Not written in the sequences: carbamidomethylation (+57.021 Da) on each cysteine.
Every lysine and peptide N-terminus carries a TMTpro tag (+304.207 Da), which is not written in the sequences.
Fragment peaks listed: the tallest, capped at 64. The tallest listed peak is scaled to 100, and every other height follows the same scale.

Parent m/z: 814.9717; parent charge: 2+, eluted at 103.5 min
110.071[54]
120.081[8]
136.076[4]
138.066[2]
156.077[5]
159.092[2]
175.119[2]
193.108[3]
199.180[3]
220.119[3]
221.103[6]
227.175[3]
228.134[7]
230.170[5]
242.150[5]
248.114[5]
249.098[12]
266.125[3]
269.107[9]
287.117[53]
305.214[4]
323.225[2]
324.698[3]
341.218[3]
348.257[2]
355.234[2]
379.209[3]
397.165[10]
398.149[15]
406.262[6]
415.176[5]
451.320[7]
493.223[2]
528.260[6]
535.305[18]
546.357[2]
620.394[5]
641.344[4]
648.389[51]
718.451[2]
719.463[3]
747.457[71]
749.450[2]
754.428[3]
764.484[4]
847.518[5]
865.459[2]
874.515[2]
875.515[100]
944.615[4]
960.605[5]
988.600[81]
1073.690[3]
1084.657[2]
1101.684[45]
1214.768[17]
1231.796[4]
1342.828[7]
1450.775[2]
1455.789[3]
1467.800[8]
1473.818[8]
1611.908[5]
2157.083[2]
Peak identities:
110.071 → immonium H
199.180 → internal LL-CO
227.175 → internal LL
228.134 → internal VQ
242.150 → internal QL
266.125 → internal QH
269.107 → y2-H2O
287.117 → y2
305.214 → cleaved tag
341.218 → internal IVQ
355.234 → internal QLL
379.209 → internal LQH
397.165 → y3-H2O
398.149 → y3-NH3
406.262 → b1
415.176 → y3
528.260 → y4
535.305 → b2
620.394 → a3
641.344 → y5
648.389 → b3
719.463 → a4
747.457 → b4
754.428 → y6
847.518 → a5
865.459 → y7-NH3
875.515 → b5
960.605 → a6
988.600 → b6
1073.690 → a7
1084.657 → b7-NH3
1101.684 → b7
1214.768 → b8
1342.828 → b9
Ranking:
#1 TEIVQLLLQHM (0.99)
Elemental formula: C67[13C]7H126N16[15N]2O20S
Precursor error: -0.2 ppm
Intensity explained: 84%
Bonds covered: 9 of 10

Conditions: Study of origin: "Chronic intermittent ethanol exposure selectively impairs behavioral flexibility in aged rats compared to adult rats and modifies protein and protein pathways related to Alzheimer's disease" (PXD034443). Organism of origin: Rattus norvegicus. Experimental condition: material: hippocampus; time: young adult (8 weeks old at start); tmt mix: ethanol gavage and water gavage rats; fraction: 19. The digest was prepared with trypsin. Data were collected on Q Exactive HF.